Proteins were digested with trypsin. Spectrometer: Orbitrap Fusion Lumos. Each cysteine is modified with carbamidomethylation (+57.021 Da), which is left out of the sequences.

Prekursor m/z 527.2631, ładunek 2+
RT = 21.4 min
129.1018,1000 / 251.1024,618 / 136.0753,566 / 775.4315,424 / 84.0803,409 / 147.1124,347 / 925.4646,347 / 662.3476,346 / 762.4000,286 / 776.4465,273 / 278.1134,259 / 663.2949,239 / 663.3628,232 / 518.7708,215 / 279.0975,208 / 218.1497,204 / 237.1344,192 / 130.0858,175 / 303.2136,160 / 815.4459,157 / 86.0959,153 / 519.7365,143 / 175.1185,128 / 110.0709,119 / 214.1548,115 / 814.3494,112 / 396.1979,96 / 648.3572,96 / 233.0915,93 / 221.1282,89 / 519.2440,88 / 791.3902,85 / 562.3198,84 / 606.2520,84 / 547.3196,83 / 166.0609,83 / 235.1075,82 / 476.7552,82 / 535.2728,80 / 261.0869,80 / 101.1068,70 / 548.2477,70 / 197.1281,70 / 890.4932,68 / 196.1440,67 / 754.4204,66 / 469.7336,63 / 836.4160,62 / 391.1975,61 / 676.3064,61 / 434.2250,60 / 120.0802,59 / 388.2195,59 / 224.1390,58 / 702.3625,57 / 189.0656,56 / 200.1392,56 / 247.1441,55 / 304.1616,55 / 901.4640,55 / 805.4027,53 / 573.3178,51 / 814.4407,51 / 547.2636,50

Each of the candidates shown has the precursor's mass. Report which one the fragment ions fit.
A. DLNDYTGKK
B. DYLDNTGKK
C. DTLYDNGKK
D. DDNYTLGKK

(B)
b and y ions that find a matching peak: 1 for A, 6 for B, 1 for C and 1 for D.

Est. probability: 0.99
Peaks accounted for:
mz,ion
84.08,Imm-K-NH3
86.10,Imm-L/I
101.11,Imm-K
129.10,y(1)-H2O
130.09,y(1)-NH3
136.08,Imm-Y
147.11,y(1)
251.10,a(2)
261.09,b(2)-H2O
279.10,b(2)
388.22,y(7)++
547.32,y(5)
662.35,y(6)
775.43,y(7)